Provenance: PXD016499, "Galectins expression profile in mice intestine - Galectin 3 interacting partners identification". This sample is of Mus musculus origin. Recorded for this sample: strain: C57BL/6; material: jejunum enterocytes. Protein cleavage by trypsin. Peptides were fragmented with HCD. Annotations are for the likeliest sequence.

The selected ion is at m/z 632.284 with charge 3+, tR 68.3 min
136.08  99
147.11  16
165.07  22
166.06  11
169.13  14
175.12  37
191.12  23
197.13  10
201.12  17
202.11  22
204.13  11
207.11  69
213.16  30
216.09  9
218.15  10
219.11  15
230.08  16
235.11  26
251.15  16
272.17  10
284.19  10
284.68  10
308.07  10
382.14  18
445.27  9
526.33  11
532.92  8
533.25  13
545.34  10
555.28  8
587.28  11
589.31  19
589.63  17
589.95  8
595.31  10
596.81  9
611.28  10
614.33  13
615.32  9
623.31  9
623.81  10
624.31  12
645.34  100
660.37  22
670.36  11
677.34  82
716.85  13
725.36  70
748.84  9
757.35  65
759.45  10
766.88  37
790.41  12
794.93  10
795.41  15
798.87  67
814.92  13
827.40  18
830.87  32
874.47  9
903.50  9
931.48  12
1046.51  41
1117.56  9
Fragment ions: {"175.12": "y1+ +R", "445.27": "y4+ +GGR", "555.28": "y9++", "677.34": "y11++ +PF", "757.35": "y12++ +C(cam)", "830.87": "y13++ +M(ox)", "235.11": "b2+ +AY", "382.14": "b3+ +M(ox)", "670.36": "y6-NH3+", "645.34": "y11-CH4SO++", "725.36": "y12-CH4SO++", "748.84": "y12-NH3++", "798.87": "y13-CH4SO++", "207.11": "a2+", "136.08": "Imm-Y"}
Suggested sequence: AYM(ox)C(cam)PFM(ox)QFIEGGRR
Match confidence: very likely, 90%
Chemical formula: C82H123N23O23S3 | Calculated mass: 1893.8324 Da | Matched intensity: 50% | Bond coverage: 6 of 14 | Measured neutral mass: 1893.830 Da
Likely co-fragmented peptide: FADGDVDAVLSR [z=2] - b2+ 219.11, y5+ 545.34, y6+ 660.37, y8+ 874.47, y9+ 931.48, y10+ 1046.51